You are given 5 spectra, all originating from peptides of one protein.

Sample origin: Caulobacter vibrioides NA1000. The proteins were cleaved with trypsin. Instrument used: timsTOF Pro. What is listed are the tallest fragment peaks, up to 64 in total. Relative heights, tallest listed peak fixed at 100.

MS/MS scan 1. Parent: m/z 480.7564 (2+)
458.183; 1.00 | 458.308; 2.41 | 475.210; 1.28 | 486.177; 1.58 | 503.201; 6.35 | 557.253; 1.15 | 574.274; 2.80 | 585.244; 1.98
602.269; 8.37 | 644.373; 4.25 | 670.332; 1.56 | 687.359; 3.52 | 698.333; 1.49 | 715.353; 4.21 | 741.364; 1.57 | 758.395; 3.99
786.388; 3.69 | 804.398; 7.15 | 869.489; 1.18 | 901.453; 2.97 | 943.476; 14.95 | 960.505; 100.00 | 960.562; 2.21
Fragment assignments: {"458.31": "y4", "475.21": "a4", "486.18": "b4-NH3", "503.20": "b4", "574.27": "a5", "585.24": "b5-NH3", "602.27": "b5", "644.37": "y6", "687.36": "a6", "698.33": "b6-NH3", "715.35": "b6", "758.40": "a7", "786.39": "b7", "804.40": "y7", "960.51": "parent"}
Interpretation: RC(cam)GEVIAR
Reliability: 0.99
Runners-up: nothing close

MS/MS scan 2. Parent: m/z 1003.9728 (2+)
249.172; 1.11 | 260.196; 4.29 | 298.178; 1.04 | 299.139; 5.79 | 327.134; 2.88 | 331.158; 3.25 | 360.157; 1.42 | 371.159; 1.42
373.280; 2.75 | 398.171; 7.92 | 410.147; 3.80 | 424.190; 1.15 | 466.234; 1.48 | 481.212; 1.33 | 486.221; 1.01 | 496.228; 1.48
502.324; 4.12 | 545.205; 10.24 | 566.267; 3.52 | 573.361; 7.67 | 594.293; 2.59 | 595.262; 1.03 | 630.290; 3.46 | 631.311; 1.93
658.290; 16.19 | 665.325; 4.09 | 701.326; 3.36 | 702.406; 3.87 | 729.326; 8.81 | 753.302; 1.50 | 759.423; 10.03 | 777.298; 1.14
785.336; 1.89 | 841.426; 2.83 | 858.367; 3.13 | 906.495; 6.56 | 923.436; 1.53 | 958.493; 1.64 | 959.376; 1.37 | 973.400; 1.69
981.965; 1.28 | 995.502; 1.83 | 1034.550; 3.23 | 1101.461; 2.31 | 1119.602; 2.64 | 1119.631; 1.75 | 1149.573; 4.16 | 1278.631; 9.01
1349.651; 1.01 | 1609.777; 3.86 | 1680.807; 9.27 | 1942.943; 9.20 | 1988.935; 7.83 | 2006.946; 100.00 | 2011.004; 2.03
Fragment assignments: {"260.20": "y2", "299.14": "a2", "327.13": "b2", "373.28": "y3", "398.17": "b3", "502.32": "y4", "545.21": "b4", "573.36": "y5", "594.29": "b5-CH4SO", "631.31": "y11-NH3(2+)", "658.29": "b5", "665.33": "b6-CH4SO", "702.41": "y6", "729.33": "b6", "759.42": "y7", "858.37": "b7", "906.50": "y8", "973.40": "b8", "1034.55": "y9", "1101.46": "b9", "1149.57": "y10", "1278.63": "y11", "1349.65": "y12", "1609.78": "y14", "1680.81": "y15", "2006.95": "parent"}
Interpretation: YYAM(ox)LAEDQFGEAEILK
Reliability: 0.99
Runners-up: nothing close

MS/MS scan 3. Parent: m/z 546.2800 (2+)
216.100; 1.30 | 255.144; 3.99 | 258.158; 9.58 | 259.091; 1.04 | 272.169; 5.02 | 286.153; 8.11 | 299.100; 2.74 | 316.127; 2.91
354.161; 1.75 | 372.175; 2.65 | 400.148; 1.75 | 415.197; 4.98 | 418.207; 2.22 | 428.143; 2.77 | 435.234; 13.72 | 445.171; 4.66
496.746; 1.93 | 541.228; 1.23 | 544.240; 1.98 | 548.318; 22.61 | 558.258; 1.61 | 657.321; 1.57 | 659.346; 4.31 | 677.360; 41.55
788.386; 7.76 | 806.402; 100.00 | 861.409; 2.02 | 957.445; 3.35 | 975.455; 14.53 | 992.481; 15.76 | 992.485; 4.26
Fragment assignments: {"255.14": "y2-NH3", "258.16": "a2", "259.09": "EE internal", "272.17": "y2", "286.15": "b2", "316.13": "WE internal", "372.18": "EEL internal", "415.20": "b3", "418.21": "y3-NH3", "435.23": "y3", "445.17": "WEE internal", "496.75": "y7(2+)", "544.24": "b4", "548.32": "y4", "558.26": "WEEL internal", "657.32": "b5", "659.35": "y5-H2O", "677.36": "y5", "788.39": "y6-H2O", "806.40": "y6", "975.46": "y7-NH3", "992.49": "y7"}
Interpretation: VWEELYPR
Reliability: 0.99
Runners-up: nothing close

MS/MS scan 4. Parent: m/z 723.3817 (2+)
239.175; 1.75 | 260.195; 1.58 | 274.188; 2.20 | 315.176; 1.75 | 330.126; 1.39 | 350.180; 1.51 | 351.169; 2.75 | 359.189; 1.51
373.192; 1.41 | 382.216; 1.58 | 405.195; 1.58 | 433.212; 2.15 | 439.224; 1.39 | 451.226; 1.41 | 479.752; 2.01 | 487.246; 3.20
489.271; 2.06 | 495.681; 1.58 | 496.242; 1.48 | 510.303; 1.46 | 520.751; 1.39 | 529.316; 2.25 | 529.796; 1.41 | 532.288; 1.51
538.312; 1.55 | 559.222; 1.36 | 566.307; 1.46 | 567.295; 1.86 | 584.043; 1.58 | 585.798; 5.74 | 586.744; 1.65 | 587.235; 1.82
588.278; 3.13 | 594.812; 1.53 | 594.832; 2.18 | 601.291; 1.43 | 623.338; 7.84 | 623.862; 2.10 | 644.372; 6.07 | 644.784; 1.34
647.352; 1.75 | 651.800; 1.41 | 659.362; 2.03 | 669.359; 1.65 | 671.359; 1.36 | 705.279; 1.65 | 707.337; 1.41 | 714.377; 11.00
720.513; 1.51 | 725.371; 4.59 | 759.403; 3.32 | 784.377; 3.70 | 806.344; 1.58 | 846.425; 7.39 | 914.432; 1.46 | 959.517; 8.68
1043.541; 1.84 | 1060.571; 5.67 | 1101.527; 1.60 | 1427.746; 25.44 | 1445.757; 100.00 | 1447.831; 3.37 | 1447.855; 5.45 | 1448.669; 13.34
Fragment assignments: {"274.19": "y2", "487.25": "b5", "594.83": "y11(2+)", "623.34": "y12(2+)", "644.37": "y6", "669.36": "b7-H2O", "714.38": "parent-H2O(2+)", "759.40": "y7", "784.38": "b8-H2O", "846.43": "y8", "959.52": "y9", "1043.54": "b11", "1060.57": "y10", "1445.76": "parent"}
Interpretation: EAGKTLSDGIAEVR
Reliability: 0.99
Runners-up: nothing close

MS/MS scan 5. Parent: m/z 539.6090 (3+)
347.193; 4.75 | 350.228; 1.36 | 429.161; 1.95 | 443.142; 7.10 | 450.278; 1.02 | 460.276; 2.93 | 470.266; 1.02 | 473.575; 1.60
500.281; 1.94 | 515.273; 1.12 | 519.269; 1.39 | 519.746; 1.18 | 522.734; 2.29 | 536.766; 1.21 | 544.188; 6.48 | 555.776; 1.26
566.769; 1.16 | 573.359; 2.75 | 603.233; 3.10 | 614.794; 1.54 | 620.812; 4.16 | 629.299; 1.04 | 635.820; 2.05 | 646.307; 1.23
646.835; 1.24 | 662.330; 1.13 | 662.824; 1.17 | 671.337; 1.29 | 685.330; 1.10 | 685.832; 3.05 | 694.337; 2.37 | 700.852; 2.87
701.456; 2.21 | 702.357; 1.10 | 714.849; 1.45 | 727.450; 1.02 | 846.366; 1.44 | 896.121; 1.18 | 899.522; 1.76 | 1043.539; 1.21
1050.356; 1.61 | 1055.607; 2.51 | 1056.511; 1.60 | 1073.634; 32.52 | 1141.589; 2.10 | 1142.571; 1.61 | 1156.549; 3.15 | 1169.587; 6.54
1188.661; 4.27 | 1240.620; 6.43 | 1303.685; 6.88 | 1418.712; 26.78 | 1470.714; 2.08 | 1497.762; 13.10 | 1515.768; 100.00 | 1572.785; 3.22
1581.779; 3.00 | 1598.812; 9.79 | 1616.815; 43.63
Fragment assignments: {"347.19": "y3", "429.16": "b4", "443.14": "PDDD internal", "460.28": "y4", "473.58": "y12(3+)", "522.73": "b9(2+)", "544.19": "b5", "573.36": "y5", "635.82": "b11(2+)", "662.33": "b12-H2O(2+)", "662.82": "b12-NH3(2+)", "671.34": "b12(2+)", "700.85": "y12-H2O(2+)", "701.46": "y6", "1073.63": "y9", "1188.66": "y10", "1303.69": "y11", "1418.71": "y12", "1470.71": "b13", "1497.76": "y13-H2O", "1515.77": "y13", "1616.82": "parent"}
Interpretation: TPDDDTRDKLIAEK
Reliability: 0.99
Runners-up: nothing close

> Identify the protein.
Bifunctional protein PutA (putA, A0A0H3C5Q1).

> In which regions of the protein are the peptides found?
TPDDDTRDKLIAEK (84-97), VWEELYPR (253-260), RCGEVIAR (317-324), EAGKTLSDGIAEVR (627-640), YYAMLAEDQFGEAEILK (648-664).

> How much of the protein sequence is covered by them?
They cover 6% of the protein, 61 of its 1029 residues.